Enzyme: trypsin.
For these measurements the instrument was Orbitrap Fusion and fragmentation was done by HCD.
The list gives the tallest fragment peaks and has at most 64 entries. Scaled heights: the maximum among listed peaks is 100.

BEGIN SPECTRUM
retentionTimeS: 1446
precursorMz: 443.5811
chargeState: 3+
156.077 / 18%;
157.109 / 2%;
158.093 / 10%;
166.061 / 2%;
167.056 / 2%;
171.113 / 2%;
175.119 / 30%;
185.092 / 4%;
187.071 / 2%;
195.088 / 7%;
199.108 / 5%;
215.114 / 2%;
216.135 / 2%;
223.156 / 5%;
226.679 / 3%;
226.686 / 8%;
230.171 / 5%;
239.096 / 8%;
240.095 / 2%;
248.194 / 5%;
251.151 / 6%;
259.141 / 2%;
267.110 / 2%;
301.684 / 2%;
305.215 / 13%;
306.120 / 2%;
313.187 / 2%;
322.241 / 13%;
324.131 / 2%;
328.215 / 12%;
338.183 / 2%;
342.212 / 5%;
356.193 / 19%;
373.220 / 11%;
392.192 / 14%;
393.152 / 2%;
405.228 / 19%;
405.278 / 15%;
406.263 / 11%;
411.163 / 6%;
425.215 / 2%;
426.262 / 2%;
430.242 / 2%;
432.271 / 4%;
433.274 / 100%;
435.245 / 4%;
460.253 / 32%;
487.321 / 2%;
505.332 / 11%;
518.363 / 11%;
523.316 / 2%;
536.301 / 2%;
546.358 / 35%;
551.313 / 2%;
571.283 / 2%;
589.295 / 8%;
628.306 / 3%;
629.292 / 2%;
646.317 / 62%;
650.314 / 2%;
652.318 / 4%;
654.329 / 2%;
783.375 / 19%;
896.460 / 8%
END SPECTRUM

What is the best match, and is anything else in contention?
1) [TMTpro]-QLHGESPTR: 0.99

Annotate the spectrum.
* 175.119 = y1
* 373.220 = y3
* 460.253 = y4
* 589.295 = y5
* 646.317 = y6
* 783.375 = y7
* 392.192 = y7++
* 896.460 = y8
* 433.274 = b1
* 546.358 = b2
* 342.212 = b3++
* 435.245 = b5++
* 157.109 = y1-H2O
* 158.093 = y1-NH3
* 259.141 = y2-NH3
* 356.193 = y3-NH3
* 571.283 = y5-H2O
* 628.306 = y6-H2O
* 629.292 = y6-NH3
* 405.278 = a1
* 518.363 = a2
* 171.113 = PT-CO internal
* 185.092 = SP internal
* 187.071 = GE internal
* 195.088 = HG internal
* 199.108 = PT internal
* 223.156 = LH-CO internal
* 251.151 = LH internal
* 306.120 = HGE-H2O internal
* 324.131 = HGE internal
* 411.163 = HGES internal
* 305.215 = whole tag